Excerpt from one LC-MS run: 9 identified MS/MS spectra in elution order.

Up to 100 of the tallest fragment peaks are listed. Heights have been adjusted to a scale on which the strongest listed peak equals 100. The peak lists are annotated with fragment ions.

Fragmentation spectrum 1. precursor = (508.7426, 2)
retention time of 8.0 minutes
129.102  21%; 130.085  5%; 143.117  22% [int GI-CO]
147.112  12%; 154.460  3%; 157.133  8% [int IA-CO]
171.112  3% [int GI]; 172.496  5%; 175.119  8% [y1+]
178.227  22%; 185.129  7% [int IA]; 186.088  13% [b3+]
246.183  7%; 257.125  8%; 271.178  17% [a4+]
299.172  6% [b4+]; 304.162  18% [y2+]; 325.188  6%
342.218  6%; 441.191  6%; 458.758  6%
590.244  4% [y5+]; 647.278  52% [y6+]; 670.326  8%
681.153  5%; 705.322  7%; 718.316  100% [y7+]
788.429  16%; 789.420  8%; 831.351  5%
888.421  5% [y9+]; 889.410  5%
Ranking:
* GAGIAGGNDER (confidence 0.99)
Molecular formula: C39H65N15O17
Intensity explained: 62%
Backbone bonds with an ion: 7 of 10

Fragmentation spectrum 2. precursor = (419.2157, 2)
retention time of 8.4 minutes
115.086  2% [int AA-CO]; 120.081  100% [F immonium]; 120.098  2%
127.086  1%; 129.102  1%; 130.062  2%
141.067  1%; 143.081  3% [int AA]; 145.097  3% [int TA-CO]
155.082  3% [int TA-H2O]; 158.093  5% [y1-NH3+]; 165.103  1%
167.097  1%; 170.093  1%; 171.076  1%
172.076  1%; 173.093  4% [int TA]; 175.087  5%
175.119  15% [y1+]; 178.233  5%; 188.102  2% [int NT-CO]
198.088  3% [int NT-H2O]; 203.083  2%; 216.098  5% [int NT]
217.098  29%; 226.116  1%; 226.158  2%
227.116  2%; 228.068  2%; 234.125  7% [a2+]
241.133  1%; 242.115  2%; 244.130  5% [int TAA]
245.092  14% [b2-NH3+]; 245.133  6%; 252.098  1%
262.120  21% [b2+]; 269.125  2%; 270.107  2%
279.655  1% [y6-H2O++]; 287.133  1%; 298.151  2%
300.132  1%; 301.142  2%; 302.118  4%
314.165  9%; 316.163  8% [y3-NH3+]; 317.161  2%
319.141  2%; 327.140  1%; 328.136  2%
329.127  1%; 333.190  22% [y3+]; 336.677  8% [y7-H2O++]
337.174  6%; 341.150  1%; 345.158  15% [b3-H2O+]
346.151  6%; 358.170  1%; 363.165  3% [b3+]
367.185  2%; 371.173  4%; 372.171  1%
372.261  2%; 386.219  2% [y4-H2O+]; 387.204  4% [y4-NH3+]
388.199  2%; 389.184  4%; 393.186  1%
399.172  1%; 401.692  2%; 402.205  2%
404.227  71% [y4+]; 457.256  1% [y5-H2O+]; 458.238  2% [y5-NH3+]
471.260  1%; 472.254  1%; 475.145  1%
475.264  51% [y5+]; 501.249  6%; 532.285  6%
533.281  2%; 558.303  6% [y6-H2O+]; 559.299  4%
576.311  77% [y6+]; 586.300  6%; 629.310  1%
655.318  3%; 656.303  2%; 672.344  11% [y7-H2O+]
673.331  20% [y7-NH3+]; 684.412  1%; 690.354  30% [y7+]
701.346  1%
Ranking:
* FNTAAASR (confidence 0.99)
Molecular formula: C35H56N12O12
Intensity explained: 75%
Backbone bonds with an ion: 6 of 7

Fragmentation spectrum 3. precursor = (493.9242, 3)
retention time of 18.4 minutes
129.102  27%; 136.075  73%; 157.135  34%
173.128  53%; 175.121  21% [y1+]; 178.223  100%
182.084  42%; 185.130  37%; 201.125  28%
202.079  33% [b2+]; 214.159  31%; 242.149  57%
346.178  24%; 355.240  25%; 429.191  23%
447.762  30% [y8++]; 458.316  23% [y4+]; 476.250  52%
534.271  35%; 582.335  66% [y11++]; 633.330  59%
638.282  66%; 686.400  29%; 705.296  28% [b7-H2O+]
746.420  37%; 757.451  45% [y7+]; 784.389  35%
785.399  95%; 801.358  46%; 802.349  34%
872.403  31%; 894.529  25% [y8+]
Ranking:
* SNDPTAHAEVVAIR (confidence 0.90)
Molecular formula: C62H102N20O22
Intensity explained: 20%
Backbone bonds with an ion: 6 of 13

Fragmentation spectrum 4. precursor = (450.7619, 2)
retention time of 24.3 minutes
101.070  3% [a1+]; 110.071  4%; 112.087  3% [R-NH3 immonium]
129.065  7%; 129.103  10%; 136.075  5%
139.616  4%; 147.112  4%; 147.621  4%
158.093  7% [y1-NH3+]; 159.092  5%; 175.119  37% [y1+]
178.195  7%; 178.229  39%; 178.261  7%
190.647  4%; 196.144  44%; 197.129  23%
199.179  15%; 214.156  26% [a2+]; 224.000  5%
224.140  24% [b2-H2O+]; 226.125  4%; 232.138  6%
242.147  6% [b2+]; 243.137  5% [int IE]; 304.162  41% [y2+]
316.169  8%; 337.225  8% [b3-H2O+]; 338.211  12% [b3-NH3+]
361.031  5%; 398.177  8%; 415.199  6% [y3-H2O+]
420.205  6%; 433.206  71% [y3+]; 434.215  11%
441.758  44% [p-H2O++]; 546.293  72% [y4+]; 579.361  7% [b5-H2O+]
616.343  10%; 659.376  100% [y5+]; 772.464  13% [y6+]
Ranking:
* QLLIEER (confidence 0.99)
Molecular formula: C39H69N11O13
Intensity explained: 67%
Backbone bonds with an ion: 6 of 6

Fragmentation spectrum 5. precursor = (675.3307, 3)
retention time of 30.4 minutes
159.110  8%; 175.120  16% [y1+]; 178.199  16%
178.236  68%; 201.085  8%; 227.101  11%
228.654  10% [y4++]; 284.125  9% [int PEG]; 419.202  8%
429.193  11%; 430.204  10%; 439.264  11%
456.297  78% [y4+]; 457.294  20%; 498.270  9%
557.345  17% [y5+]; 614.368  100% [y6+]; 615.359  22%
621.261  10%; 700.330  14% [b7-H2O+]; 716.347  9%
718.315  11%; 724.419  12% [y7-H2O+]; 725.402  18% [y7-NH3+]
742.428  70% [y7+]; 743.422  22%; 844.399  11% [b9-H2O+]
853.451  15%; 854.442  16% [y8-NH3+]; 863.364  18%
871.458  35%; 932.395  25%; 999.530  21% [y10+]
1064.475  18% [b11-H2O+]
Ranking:
* LGTPEGYSGYGAEQGTPALR (confidence 0.90)
Molecular formula: C88H134N24O31
Intensity explained: 54%
Backbone bonds with an ion: 6 of 19

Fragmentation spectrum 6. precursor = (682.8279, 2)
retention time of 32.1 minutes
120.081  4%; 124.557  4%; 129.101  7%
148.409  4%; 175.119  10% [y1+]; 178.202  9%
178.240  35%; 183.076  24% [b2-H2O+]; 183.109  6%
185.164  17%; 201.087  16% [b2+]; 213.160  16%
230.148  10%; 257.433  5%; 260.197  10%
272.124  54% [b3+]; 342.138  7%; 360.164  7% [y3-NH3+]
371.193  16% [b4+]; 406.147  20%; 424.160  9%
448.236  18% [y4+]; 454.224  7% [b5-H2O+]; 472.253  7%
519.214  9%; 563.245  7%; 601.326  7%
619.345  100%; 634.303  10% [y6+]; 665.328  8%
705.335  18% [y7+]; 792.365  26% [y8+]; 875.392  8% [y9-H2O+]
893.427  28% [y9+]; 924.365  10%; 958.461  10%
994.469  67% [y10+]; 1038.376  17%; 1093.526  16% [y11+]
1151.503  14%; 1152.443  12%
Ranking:
* [Acetyl]-SAAVTTSAADAMAR (confidence 0.99)
Molecular formula: C54H93N17O22S
Intensity explained: 47%
Backbone bonds with an ion: 9 of 13

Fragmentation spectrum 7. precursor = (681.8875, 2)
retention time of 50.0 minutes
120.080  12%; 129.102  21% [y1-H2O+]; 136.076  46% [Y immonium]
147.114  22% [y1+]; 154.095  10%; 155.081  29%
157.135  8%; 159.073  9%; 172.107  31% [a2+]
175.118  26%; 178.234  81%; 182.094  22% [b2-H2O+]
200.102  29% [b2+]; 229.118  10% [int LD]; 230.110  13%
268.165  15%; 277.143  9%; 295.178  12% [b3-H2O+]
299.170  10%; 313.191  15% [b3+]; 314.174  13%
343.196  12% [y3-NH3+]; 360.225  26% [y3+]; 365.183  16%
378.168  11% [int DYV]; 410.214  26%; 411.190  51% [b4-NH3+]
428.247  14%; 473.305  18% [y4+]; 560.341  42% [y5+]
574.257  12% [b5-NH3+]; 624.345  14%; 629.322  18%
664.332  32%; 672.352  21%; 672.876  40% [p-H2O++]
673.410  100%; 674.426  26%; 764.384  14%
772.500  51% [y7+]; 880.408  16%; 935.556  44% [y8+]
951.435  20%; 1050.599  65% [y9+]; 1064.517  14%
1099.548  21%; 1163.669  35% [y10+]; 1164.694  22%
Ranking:
* QALDYVLSLNVK (confidence 0.99)
Molecular formula: C62H103N15O19
Intensity explained: 50%
Backbone bonds with an ion: 8 of 11

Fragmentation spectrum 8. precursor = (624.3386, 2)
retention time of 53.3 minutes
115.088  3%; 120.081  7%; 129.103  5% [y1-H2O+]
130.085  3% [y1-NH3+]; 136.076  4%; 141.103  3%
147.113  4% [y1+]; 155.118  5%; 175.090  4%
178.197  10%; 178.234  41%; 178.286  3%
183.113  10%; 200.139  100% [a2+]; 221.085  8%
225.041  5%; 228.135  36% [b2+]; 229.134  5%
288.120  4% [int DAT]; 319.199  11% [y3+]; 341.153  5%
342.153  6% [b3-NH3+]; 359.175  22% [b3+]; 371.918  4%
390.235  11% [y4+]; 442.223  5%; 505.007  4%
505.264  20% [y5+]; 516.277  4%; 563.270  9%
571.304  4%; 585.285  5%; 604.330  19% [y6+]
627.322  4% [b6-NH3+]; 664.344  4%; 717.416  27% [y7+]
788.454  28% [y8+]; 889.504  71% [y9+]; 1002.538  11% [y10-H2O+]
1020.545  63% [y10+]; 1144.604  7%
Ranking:
* NLMTALVDATAK (confidence 0.99)
Molecular formula: C53H94N14O18S
Intensity explained: 74%
Backbone bonds with an ion: 9 of 11

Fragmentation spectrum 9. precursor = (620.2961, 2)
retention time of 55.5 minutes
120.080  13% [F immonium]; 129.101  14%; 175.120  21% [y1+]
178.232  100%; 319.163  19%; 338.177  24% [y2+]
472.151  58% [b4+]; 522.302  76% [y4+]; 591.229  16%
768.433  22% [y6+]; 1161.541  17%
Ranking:
* [Gln->pyro-Glu]-QMNDFVALYR (confidence 0.90)
Molecular formula: C56H82N14O16S
Intensity explained: 56%
Backbone bonds with an ion: 4 of 9

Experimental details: Species sampled: Pyropia haitanensis. Freeze-dried thalli lysed in SDT buffer, acetone-precipitated, trypsin-digested, desalted; peptides fractionated and analysed by nano-LC (Easy-nLC 1200, PepMap C18) MS/MS on an Orbitrap Fusion Lumos; label-free quantification. Conditions of this sample: material: thalli; treatment: hydrated (control). Proteolytic enzyme: trypsin. The fragmentation method was HCD, and the measurements were made on Orbitrap Fusion Lumos.